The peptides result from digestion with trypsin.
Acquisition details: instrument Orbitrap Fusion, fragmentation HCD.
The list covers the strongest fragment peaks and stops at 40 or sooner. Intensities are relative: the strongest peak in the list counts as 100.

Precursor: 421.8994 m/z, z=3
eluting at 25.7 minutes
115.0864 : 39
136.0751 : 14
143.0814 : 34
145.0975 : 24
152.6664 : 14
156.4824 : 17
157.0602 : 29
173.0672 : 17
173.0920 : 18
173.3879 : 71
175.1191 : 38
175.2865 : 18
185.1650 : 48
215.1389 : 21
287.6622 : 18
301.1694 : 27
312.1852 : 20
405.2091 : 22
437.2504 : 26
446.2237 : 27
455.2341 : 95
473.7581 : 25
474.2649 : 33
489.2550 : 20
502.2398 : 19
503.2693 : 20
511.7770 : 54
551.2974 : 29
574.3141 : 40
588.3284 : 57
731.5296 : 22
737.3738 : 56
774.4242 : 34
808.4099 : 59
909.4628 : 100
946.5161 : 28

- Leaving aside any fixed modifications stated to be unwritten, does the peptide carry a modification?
  Negative.

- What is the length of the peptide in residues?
  Its length is 11 residues.

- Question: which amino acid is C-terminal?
  Arginine (R).

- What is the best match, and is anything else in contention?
  AAVLTAYHYVR
ID confidence: high, 99%
Close rivals: nothing close

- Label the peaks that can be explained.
  909.4628 y7, 455.2341 y7^2, 808.4099 y6, 737.3738 y5, 511.7770 y8^2, 574.3141 y4, 115.0864 a2, 175.1191 y1, 143.0814 b2, 446.2237 y7-H2O^2, 437.2504 y3, 145.0975 internal-TA-CO, 215.1389 internal-LT, 503.2693 y8-NH3^2, 173.0920 internal-TA, 287.6622 y4^2, 136.0751 imm Y

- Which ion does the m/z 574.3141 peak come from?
  It is y4 at m/z 574.3141: the last 4 residues (HYVR), charge 1+.

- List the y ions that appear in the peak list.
  y1, y3, y4, y5, y6, y7 and y8.

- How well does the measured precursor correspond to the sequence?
  Theoretical m/z = 421.8997, thus error = -0.6 ppm.

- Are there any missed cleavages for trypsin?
  None.